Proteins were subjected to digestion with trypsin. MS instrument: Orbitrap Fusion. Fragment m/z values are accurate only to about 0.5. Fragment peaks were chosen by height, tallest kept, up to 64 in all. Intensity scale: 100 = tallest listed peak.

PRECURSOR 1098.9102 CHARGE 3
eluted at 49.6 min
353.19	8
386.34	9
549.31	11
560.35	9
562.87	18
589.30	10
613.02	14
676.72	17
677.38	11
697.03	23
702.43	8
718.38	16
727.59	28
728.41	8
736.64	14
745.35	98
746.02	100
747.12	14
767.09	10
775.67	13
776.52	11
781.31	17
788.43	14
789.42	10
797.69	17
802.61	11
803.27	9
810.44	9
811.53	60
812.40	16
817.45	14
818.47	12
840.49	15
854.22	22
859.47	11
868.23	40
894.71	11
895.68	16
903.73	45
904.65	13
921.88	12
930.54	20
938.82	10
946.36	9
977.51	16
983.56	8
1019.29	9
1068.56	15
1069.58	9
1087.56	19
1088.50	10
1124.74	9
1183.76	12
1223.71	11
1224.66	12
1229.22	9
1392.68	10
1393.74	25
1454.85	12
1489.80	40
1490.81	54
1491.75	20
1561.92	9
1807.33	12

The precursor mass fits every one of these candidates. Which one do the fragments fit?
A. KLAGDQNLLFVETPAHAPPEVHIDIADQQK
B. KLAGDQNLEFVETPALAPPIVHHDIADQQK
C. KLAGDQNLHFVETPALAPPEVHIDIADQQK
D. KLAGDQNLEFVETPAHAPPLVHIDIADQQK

Choose C, KLAGDQNLHFVETPALAPPEVHIDIADQQK. For the b and y ions, the match counts are 16 for A, 7 for B, 23 for C and 8 for D.

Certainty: 0.99
Annotated peaks: {"y5+": 589.30, "y6+": 702.43, "y7+": 817.45, "y8+": 930.54, "y12+": 1392.68, "y12++": 697.03, "y13+": 1489.80, "y13++": 745.35, "y17++": 921.88, "b8+": 840.49, "b9+": 977.51, "b10+": 1124.74, "b10++": 562.87, "b11+": 1223.71, "b13++": 727.59, "b15++": 811.53, "b16++": 868.23, "b17++": 903.73, "b4-NH3+": 353.19, "b15-H2O++": 802.61}